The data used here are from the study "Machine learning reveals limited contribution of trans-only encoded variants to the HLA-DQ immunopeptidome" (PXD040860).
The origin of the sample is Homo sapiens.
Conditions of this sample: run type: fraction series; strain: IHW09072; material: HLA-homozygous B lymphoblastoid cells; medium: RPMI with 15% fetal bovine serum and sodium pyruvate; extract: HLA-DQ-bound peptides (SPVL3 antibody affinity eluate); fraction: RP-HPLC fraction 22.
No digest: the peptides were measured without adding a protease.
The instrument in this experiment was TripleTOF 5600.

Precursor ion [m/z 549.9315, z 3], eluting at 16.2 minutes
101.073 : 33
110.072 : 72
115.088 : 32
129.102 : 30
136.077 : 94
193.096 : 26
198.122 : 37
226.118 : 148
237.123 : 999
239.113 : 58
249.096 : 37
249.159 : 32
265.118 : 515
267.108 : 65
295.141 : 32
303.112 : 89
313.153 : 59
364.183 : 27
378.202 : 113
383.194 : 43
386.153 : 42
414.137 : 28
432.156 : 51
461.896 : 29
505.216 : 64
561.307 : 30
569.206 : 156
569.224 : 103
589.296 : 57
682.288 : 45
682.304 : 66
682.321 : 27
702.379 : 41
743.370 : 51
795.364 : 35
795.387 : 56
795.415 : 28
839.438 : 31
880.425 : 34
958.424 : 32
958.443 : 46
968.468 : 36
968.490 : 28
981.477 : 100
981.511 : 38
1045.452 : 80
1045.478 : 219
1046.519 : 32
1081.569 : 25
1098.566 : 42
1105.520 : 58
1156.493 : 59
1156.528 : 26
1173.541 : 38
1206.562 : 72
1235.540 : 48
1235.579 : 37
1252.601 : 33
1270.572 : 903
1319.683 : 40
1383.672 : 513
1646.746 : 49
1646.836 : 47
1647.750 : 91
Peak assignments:
* 303.112 = y2
* 432.156 = y3
* 569.206 = y4
* 682.304 = y5
* 795.387 = y6
* 958.443 = y7
* 1045.478 = y8
* 1173.541 = y9
* 1270.572 = y10
* 1383.672 = y11
* 461.896 = y11+++
* 265.118 = b2
* 378.202 = b3
* 239.113 = y2-CH4SO
* 414.137 = y3-H2O
* 505.216 = y4-CH4SO
* 981.477 = y8-CH4SO
* 1156.493 = y9-NH3
* 237.123 = a2
* 198.122 = internal-PQ-CO
* 226.118 = internal-PQ
* 249.096 = internal-HE-H2O
* 267.108 = internal-HE
* 295.141 = internal-PQS-H2O
* 313.153 = internal-PQS
* 589.296 = internal-PQSYL
* 702.379 = internal-PQSYLI
* 110.072 = imm H
* 136.077 = imm Y
Rank 1: TYLPQSYLIHEHM(+15.99)
Match probability: 0.95
Mods: oxidation on M13
Formula: C75H110N18O22S
Calculated monoisotopic mass: 1646.7763 Da
Mass error: -2.2 ppm
Share of listed intensity explained: 76%
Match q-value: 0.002
Source protein: Integral membrane protein 2B (ITM2B, Q9Y287)
Location: 191-203
Organism: Homo sapiens
Order not shown by the fragments: T1-Y2, H12-M13